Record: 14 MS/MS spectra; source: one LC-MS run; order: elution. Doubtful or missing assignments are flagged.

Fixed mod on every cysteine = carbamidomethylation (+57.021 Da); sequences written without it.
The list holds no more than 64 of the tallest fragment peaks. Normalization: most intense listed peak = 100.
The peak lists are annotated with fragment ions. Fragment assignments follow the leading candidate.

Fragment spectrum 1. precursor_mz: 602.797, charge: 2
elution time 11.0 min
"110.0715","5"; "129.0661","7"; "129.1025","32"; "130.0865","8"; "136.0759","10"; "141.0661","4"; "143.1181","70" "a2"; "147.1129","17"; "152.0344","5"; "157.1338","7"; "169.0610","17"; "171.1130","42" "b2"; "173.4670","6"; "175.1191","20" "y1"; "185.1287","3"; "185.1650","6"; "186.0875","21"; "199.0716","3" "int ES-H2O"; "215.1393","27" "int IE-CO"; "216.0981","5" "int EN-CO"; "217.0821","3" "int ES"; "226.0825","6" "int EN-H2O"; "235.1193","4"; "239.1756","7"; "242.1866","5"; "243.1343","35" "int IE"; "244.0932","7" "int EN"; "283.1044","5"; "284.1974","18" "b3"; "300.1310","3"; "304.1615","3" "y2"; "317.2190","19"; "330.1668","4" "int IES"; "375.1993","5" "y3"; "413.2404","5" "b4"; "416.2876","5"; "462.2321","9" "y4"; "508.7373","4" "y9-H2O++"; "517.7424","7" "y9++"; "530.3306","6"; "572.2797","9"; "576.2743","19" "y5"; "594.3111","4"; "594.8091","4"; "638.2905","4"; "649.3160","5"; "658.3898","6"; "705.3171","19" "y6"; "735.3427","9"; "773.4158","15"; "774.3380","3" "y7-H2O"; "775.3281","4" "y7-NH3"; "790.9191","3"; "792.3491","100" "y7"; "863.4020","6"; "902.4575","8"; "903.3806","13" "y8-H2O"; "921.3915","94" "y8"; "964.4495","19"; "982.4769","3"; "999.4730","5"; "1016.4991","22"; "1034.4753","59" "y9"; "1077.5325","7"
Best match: AVIESENSAER
ID confidence: 0.99
Next best: nothing close
Modified residues: none
Molecular formula: C48H81N15O21
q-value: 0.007
Measured neutral mass: 1203.579 Da
Order not shown by the fragments: A1-V2

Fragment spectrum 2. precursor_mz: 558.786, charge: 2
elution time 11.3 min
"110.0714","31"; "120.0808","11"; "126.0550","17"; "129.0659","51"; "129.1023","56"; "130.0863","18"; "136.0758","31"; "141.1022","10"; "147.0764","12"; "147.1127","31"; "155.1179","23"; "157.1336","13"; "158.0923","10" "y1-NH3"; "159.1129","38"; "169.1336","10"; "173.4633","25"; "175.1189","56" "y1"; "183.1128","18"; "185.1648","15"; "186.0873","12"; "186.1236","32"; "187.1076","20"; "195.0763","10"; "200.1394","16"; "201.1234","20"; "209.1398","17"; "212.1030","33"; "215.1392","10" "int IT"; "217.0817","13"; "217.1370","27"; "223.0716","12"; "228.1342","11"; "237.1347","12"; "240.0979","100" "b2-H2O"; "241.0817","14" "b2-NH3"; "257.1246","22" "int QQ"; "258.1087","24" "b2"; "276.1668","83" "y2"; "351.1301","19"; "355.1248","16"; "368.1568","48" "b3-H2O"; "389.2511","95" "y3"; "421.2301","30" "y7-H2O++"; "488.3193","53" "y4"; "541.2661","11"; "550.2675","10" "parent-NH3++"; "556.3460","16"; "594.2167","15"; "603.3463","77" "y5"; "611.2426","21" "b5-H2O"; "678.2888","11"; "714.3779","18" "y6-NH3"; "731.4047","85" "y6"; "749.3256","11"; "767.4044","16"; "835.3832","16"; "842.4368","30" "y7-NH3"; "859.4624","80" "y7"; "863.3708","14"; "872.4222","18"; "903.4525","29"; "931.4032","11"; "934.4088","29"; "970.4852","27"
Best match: EQQQDVITR
ID confidence: 0.99
Next best: nothing close
Modified residues: none
Molecular formula: C45H77N15O18
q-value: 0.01
Measured neutral mass: 1115.557 Da
Order not shown by the fragments: E1-Q2

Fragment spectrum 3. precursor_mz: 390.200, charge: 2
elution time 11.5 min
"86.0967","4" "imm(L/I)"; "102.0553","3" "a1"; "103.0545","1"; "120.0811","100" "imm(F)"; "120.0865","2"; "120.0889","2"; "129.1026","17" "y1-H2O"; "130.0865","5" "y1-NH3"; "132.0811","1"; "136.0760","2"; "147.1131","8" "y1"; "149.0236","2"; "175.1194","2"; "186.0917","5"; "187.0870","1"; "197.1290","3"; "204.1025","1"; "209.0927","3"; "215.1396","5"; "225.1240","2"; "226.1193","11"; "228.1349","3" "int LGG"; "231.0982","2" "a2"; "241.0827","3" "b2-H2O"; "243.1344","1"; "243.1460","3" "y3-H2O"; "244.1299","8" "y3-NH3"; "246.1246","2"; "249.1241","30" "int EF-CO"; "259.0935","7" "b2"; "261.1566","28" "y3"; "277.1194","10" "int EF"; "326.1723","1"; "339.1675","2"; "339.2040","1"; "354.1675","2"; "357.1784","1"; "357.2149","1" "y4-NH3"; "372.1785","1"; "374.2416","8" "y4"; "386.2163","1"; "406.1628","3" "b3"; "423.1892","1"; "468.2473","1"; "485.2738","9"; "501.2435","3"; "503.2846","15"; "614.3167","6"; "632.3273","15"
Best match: EEFLGGK
ID confidence: 0.35
Next best: something unlisted, probability 0.65
Measured neutral mass: 778.385 Da

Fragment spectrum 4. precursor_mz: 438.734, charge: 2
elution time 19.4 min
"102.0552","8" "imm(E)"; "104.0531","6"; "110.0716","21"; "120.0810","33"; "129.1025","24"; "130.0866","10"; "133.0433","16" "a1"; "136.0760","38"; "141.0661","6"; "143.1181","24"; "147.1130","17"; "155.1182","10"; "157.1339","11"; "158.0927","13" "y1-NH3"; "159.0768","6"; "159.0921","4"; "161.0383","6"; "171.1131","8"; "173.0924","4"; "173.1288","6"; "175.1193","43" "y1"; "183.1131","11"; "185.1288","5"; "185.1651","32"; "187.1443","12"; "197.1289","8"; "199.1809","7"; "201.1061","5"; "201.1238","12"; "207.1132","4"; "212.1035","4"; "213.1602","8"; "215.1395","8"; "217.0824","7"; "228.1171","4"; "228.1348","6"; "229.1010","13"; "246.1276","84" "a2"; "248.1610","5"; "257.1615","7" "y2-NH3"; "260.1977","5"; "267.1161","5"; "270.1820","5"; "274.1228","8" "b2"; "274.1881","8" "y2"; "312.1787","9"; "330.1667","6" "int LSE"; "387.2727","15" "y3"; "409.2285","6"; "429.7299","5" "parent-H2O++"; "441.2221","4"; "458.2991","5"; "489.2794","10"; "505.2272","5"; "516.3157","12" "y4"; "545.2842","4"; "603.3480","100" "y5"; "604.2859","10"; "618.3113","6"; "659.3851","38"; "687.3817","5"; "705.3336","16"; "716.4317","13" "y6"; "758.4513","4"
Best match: CLSEIVR
ID confidence: 0.98
Next best: nothing close
Modified residues: only the fixed ones
Molecular formula: C36H65N11O12S
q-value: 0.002
Measured neutral mass: 875.453 Da
Order not shown by the fragments: none

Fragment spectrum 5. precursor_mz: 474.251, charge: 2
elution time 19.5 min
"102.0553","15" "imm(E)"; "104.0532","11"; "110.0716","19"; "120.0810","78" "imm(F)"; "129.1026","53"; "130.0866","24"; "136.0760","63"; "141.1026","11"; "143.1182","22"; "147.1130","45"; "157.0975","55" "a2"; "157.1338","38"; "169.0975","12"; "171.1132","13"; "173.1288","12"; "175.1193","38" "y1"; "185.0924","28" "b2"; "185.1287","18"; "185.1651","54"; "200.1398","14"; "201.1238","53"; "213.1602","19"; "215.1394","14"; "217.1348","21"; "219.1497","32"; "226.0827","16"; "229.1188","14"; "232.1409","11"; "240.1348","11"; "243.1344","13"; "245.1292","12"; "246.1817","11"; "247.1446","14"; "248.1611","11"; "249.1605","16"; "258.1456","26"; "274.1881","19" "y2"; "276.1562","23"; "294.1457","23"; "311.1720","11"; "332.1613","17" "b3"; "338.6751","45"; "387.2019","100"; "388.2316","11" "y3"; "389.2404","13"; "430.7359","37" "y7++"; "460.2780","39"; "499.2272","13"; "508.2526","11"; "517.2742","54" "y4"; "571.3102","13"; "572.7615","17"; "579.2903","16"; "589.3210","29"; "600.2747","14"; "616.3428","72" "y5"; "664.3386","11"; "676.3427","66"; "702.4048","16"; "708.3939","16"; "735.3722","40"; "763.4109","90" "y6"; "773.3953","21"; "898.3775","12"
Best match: SPFVENVR
ID confidence: 0.99
Next best: nothing close
Modified residues: none
Molecular formula: C42H66N12O13
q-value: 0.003
Measured neutral mass: 946.487 Da
Order not shown by the fragments: none

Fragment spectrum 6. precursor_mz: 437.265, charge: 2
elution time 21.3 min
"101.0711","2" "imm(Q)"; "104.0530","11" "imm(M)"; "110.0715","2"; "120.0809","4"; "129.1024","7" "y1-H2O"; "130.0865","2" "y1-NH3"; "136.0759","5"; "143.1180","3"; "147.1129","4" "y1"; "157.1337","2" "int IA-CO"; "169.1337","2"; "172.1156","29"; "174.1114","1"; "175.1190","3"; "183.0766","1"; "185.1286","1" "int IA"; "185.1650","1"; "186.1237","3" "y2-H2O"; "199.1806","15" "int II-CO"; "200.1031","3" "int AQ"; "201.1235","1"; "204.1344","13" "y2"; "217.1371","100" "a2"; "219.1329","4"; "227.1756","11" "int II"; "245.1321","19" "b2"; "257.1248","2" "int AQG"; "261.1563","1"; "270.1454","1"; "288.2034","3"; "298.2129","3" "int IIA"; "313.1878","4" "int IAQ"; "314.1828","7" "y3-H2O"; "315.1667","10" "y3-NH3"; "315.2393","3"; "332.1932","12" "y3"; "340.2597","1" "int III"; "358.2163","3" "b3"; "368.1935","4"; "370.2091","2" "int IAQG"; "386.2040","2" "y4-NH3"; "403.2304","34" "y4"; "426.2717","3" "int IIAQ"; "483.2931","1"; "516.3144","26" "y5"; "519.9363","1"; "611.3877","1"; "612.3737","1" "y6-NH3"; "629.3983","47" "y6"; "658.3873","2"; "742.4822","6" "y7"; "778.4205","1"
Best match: MIIIAQGK
ID confidence: 0.99
Next best: nothing close
Modified residues: none
Molecular formula: C39H72N10O10S
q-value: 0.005
Measured neutral mass: 872.515 Da
Order not shown by the fragments: none

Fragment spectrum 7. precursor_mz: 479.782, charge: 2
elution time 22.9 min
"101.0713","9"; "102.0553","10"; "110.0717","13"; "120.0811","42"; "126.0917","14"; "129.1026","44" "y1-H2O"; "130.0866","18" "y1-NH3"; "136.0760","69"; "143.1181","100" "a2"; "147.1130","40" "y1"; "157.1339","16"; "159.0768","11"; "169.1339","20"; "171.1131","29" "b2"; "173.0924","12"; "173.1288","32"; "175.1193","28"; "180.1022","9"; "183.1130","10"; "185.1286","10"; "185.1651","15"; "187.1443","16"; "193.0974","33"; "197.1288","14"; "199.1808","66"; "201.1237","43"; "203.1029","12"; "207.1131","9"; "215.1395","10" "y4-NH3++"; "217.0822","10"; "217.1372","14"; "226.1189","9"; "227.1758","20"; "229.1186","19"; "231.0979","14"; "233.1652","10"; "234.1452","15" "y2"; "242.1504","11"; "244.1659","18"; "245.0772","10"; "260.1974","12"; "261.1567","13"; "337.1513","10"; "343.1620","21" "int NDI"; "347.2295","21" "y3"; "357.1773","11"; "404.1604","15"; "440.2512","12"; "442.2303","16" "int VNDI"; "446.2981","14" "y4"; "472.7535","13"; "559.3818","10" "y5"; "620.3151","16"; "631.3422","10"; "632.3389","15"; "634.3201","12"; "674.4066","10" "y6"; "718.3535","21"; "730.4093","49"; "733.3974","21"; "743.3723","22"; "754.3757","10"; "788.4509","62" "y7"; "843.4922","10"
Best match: AVNDIVLSK
ID confidence: 0.99
Next best: nothing close
Modified residues: none
Molecular formula: C42H75N11O14
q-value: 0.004
Measured neutral mass: 957.549 Da
Order not shown by the fragments: A1-V2

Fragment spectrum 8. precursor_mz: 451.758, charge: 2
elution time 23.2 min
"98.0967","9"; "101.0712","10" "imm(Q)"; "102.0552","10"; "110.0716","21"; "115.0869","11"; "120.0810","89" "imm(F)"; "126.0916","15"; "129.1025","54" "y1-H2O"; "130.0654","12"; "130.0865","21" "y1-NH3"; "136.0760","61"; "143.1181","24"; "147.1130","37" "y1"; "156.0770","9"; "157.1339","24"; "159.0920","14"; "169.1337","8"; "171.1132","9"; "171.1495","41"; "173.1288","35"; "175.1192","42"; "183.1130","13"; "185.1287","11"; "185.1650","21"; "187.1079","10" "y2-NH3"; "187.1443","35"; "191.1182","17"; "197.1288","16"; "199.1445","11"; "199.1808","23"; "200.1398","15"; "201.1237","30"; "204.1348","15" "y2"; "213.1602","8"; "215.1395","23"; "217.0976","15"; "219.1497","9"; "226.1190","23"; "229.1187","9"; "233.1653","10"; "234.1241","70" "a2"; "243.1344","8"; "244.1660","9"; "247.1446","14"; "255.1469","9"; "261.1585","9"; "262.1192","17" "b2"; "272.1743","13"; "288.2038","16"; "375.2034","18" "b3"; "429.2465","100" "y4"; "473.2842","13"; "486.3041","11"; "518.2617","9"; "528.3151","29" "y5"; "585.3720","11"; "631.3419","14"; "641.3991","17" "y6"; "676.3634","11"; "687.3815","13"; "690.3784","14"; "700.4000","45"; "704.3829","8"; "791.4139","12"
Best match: NFLVPQGK
ID confidence: 0.75
Next best: something unlisted, probability 0.25
Measured neutral mass: 901.501 Da

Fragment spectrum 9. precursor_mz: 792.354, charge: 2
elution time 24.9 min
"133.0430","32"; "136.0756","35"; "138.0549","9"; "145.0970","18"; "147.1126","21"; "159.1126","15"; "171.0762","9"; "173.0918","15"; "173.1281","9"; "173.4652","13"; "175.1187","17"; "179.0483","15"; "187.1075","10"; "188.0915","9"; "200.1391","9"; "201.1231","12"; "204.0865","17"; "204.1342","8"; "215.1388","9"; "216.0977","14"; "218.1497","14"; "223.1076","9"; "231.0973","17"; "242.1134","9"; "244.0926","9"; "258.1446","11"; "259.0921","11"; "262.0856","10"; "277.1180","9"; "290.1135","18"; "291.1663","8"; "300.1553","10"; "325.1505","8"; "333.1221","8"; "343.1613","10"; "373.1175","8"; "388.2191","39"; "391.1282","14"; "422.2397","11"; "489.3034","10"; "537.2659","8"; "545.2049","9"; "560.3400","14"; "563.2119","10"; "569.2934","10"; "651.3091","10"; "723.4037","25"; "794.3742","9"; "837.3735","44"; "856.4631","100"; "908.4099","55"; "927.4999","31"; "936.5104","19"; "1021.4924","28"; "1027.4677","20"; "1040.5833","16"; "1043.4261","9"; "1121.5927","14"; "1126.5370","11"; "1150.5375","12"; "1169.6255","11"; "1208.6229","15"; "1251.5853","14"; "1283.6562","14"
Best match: no confident match
Measured neutral mass: 1582.693 Da

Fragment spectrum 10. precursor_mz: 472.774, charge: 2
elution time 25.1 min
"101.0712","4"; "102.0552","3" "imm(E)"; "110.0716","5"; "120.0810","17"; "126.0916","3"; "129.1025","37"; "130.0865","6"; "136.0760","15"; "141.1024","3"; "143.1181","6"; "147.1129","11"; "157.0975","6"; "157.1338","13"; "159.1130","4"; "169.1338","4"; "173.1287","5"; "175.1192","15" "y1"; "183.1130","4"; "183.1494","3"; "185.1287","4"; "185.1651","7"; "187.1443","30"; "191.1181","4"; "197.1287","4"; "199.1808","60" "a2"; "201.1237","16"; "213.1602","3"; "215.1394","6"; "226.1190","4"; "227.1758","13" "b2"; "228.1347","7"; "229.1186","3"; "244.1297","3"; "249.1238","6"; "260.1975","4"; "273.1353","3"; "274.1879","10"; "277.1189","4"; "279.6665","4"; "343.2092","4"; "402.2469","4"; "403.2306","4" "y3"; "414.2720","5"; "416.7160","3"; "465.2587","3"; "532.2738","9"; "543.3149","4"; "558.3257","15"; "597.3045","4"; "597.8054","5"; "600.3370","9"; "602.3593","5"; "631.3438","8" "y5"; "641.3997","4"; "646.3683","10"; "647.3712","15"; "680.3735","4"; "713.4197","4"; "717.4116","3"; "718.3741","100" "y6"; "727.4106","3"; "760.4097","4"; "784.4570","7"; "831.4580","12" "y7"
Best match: LISDIVER
ID confidence: 0.90
Next best: nothing close
Modified residues: none
Molecular formula: C41H73N11O14
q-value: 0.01
Measured neutral mass: 943.533 Da
Order not shown by the fragments: D4-I5, V6-E7

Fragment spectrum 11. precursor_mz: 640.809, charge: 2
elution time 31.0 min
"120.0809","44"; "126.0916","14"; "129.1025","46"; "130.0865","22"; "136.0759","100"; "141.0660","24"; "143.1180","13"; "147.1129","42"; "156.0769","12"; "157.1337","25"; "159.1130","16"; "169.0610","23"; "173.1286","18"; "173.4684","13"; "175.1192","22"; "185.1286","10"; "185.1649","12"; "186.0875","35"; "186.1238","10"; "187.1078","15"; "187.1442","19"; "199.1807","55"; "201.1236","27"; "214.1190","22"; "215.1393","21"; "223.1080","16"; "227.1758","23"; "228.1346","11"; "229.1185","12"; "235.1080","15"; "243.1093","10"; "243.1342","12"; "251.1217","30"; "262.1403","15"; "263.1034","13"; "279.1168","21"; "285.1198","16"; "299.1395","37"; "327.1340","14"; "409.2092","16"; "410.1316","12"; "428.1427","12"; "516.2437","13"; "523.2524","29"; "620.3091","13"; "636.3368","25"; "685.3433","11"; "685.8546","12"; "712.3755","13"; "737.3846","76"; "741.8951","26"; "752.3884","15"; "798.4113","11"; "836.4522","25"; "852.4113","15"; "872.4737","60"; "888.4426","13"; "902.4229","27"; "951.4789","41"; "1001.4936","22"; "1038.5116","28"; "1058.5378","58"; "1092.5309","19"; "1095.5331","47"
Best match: no reliable match
Measured neutral mass: 1279.603 Da

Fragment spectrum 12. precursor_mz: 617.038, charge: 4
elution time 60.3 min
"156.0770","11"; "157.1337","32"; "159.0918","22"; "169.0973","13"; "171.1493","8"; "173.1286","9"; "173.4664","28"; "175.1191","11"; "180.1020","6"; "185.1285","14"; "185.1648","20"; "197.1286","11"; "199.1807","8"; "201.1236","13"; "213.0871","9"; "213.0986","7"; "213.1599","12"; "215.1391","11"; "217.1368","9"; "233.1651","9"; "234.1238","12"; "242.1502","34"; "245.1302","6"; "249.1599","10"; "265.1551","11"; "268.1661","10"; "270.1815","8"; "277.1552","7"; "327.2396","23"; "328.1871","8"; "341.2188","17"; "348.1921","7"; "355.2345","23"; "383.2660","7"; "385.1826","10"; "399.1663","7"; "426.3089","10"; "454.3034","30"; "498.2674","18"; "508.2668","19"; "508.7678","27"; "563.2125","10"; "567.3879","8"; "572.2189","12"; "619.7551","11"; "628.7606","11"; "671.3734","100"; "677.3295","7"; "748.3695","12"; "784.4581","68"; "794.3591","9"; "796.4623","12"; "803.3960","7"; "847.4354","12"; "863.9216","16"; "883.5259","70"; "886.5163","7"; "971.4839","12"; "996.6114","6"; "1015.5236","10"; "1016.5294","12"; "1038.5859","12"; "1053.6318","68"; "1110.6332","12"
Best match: no reliable match
Measured neutral mass: 2464.123 Da

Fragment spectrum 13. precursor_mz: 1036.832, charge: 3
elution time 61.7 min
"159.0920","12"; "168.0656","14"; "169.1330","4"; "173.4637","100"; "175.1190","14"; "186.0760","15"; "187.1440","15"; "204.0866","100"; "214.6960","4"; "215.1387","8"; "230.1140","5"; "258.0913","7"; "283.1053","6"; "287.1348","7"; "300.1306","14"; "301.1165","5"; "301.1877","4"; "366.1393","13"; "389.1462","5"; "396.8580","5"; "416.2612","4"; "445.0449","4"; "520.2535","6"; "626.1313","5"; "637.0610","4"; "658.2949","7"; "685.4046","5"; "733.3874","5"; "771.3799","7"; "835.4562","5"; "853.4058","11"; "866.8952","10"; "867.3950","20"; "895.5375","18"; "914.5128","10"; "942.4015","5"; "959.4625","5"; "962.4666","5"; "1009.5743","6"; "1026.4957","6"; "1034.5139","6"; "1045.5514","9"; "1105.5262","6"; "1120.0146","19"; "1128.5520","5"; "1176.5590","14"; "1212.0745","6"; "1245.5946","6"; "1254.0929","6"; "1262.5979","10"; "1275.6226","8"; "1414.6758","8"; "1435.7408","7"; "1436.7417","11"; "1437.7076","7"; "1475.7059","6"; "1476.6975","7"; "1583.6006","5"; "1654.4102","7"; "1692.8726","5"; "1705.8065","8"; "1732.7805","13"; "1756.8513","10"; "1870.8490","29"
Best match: no reliable match
Measured neutral mass: 3107.474 Da

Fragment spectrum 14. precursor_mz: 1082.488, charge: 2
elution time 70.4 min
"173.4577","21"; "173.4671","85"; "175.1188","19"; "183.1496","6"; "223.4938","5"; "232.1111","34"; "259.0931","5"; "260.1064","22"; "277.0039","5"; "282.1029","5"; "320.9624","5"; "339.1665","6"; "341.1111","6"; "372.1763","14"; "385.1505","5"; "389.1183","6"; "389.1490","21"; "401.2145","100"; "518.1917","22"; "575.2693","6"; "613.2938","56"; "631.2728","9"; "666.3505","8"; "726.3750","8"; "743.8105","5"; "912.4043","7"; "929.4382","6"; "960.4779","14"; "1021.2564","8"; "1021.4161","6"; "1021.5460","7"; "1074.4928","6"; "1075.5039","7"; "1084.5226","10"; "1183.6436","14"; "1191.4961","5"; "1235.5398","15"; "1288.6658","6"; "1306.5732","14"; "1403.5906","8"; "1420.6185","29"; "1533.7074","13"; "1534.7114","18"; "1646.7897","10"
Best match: none found
Measured neutral mass: 2162.961 Da

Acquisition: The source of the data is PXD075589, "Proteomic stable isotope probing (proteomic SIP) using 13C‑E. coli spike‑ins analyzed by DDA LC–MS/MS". Recorded for this sample: organism: mouse gut microbiome with Escherichia coli spike-in; material: feces peptides spiked with E. coli peptides; treatment: 13C-labeled E. coli peptide spike-in; dose: 2 atom% 13C. Digested with trypsin. Precursors were fragmented using HCD; instrument: Orbitrap Fusion.